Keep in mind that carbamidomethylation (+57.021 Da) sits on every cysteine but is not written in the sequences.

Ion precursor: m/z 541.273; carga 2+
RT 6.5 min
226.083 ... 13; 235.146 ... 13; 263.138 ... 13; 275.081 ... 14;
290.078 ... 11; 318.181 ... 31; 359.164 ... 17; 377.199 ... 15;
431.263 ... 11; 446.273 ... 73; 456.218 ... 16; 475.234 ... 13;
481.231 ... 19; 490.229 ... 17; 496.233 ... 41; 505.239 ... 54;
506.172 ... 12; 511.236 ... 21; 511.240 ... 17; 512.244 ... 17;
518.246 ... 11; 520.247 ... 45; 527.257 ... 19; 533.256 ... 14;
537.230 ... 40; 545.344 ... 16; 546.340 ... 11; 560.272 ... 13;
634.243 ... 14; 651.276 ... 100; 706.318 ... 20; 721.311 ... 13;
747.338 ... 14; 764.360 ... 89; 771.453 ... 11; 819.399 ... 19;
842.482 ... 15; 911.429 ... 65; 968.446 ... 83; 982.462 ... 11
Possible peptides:
1. LGFLNCETK: 99%
PTMs: only the fixed ones | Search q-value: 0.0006 | Order not shown by the fragments: E7-K9
Ion assignments: internal-NC = 275.08; internal-CE = 290.08; b3 = 318.18; y3 = 377.20; b4 = 431.26; y7 2+ = 456.22; y4 = 537.23; y5-NH3 = 634.24; y5 = 651.28; y6-NH3 = 747.34; y6 = 764.36; y7 = 911.43; y8 = 968.45

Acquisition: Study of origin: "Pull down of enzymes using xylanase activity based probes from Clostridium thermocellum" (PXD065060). Organism of origin: Acetivibrio thermocellus DSM 2360. Sample conditions: strain: DSM 2360; material: secretome; medium: MTC medium with cellobiose. The peptides come from proteins digested with trypsin. Which instrument? timsTOF HT.